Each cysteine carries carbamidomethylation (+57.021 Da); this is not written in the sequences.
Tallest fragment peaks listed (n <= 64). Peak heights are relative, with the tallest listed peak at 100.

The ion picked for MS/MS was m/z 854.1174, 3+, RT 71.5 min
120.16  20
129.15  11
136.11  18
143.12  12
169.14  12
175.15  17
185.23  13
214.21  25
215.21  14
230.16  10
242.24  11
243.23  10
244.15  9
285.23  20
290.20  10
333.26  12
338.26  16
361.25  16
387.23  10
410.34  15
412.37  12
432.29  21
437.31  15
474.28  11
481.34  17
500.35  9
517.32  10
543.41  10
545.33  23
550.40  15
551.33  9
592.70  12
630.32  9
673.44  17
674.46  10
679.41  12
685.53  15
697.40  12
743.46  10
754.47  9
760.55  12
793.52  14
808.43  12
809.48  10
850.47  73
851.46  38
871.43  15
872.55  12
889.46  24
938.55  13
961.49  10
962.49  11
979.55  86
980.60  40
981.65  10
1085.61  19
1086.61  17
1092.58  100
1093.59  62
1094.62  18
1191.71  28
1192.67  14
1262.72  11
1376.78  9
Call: AAAFALQSEPVVNAVIEGNEIVYR [99%]
Modified residues: none
Monoisotopic mass: 2559.3333 Da
Backbone bonds with an ion: 21 of 23
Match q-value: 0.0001
Protein: Dihydrolipoyllysine-residue succinyltransferase component of 2-oxoglutarate dehydrogenase complex, mitochondrial (A0A913YGT5)
Position in protein: 301-324
Observed mass: 2559.330 Da
Peak labels: {"y1+": 175.15, "y2+": 338.26, "y3+": 437.31, "y4+": 550.40, "y5+": 679.41, "y6+": 793.52, "y7+": 850.47, "y8+": 979.55, "y9+": 1092.58, "y10+": 1191.71, "y11+": 1262.72, "y12+": 1376.78, "b2+": 143.12, "b3+": 214.21, "b4+": 361.25, "b5+": 432.29, "b6+": 545.33, "b7+": 673.44, "b8+": 760.55, "b9+": 889.46, "b11+": 1085.61, "b14++": 685.53, "y8-H2O+": 961.49, "y8-NH3+": 962.49, "b8-NH3+": 743.46, "b9-H2O+": 871.43, "a4+": 333.26, "a6+": 517.32, "immonium F": 120.16, "immonium Y": 136.11, "y7+ isotope": 851.46, "y8+ isotope": 980.60, "y9+ isotope": 1093.59, "y10+ isotope": 1192.67}

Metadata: Derived from Exaiptasia diaphana. Recorded for this sample: material: host tissue fraction (symbionts removed). Cleaved with trypsin. Instrument and fragmentation method: Orbitrap Fusion Lumos, HCD. Fragment m/z values are accurate only to about 0.5.